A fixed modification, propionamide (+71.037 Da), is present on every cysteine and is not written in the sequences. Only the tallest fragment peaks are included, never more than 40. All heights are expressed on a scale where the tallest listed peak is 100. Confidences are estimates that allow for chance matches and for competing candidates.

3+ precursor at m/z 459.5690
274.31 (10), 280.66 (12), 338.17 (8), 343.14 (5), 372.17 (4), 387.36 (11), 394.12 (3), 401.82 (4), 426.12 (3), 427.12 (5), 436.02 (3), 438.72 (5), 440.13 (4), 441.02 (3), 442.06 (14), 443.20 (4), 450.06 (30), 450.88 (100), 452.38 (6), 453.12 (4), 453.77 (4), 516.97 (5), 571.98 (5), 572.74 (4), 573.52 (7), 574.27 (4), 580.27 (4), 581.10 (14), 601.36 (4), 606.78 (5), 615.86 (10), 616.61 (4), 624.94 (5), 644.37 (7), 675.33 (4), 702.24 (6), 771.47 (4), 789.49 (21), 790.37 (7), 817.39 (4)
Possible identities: {"SEKEVEDGLKDK": "almost certain"}
PTMs: none; Elemental formula: C57H97N15O24; Intensity explained: 19%; Source protein: CTP synthase (pyrG, A0A4P9CAG8); Species: Eubacterium maltosivorans; Neutral mass: 1375.685 Da; Order taken from the database: S1-E2, V5-E6, G8-D11
Annotated peaks: 280.66 is y5++, 338.17 is y6++, 452.38 is y8++, 516.97 is y9++, 581.10 is y10++, 615.86 is b11++, 675.33 is y6+, 702.24 is b6+, 817.39 is b7+

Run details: Organism: Eubacterium maltosivorans. Cells harvested at late exponential phase; in-stage-tip preparation with DTT reduction, acrylamide alkylation, on-tip trypsin digestion on C18 membranes; nanoLC-MS/MS on an LTQ-Orbitrap XL. The sample: material: cells; time: late exponential phase. enzyme=trypsin. Fragmentation: CID. The fragment scans are low resolution (about ±0.5 m/z).